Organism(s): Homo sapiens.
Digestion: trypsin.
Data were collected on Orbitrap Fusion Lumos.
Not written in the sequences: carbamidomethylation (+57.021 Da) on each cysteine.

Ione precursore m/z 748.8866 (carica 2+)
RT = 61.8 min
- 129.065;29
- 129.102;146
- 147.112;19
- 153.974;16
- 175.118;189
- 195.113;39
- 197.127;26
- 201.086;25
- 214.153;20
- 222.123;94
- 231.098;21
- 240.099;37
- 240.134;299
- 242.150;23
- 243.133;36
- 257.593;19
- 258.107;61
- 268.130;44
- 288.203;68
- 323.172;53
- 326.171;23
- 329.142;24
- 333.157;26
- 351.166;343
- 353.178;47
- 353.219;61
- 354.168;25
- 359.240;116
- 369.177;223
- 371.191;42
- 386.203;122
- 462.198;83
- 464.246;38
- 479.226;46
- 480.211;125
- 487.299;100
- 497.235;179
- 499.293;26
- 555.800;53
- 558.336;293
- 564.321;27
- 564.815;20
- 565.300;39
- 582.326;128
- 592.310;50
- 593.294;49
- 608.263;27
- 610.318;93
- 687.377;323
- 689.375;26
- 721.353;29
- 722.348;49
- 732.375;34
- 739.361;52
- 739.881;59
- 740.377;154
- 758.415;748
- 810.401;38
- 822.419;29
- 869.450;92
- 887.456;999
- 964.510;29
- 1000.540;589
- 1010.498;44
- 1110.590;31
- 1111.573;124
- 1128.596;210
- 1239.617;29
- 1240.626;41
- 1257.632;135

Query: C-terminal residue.
Arginine, written R.

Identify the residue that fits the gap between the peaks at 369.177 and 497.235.
It works out to 128.058, which fits glutamine (Q) (residue mass 128.059).

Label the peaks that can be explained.
* 175.118 = y1 +R
* 288.203 = y2 +L
* 359.240 = y3 +A
* 487.299 = y4 +Q
* 558.336 = y5 +A
* 687.377 = y6 +E
* 758.415 = y7 +A
* 887.456 = y8 +E
* 1000.540 = y9 +L
* 1128.596 = y10 +Q
* 1257.632 = y11 +E
* 240.134 = b2 +(-17.03)-QK
* 369.177 = b3 +E
* 497.235 = b4 +Q
* 610.318 = b5 +L
* 739.361 = b6 +E
* 810.401 = b7 +A
* 869.450 = y8-H2O
* 1110.590 = y10-H2O
* 1111.573 = y10-NH3
* 555.800 = y10-H2O++
* 222.123 = b2-H2O
* 351.166 = b3-H2O
* 479.226 = b4-H2O
* 480.211 = b4-NH3
* 592.310 = b5-H2O
* 593.294 = b5-NH3
* 721.353 = b6-H2O
* 582.326 = a5
* 739.881 = parent-H2O++
* 740.377 = parent-NH3++
* 201.086 = EA internal
* 214.153 = QL-CO internal
* 240.099 = EQ-H2O internal
* 242.150 = QL internal
* 243.133 = LE internal
* 258.107 = EQ internal
* 329.142 = EAQ internal
* 371.191 = EQL internal
* 386.203 = KEQ internal

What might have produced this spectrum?
(-17.03)-QKEQLEAEAQALR, very high

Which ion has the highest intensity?
What appears at m/z 887.456 is y8, namely the last 8 residues (EAEAQALR), charge 1+.

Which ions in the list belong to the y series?
y1, y2, y3, y4, y5, y6, y7, y8, y9, y10 and y11.

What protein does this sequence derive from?
Pre-B-cell leukemia transcription factor-interacting protein 1 (PBXIP1, Q96AQ6), residues 383 to 395.

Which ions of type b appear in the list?
b2, b3, b4, b5, b6 and b7.